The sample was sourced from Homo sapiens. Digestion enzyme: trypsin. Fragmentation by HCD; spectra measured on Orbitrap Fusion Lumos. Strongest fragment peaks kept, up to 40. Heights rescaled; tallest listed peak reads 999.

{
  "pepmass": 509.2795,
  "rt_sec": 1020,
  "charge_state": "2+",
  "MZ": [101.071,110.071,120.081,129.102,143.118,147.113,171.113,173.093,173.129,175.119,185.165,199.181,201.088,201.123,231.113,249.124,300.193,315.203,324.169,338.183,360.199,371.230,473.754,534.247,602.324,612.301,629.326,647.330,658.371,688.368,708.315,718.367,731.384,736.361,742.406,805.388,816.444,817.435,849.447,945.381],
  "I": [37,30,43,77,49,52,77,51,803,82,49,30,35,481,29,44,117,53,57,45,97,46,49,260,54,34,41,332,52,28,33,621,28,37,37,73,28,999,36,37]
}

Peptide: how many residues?
Number of residues: 9.

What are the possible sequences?
TVVALC(pam)GQR
Probability correct: 0.90

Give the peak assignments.
817.435 → y7
173.129 → a2
718.367 → y6
201.123 → b2
647.330 → y5
534.247 → y4
300.193 → b3
360.199 → y3
175.119 → y1
171.113 → internal VA
324.169 → y5^2+
143.118 → internal VA-CO
371.230 → b4
101.071 → Imm-Q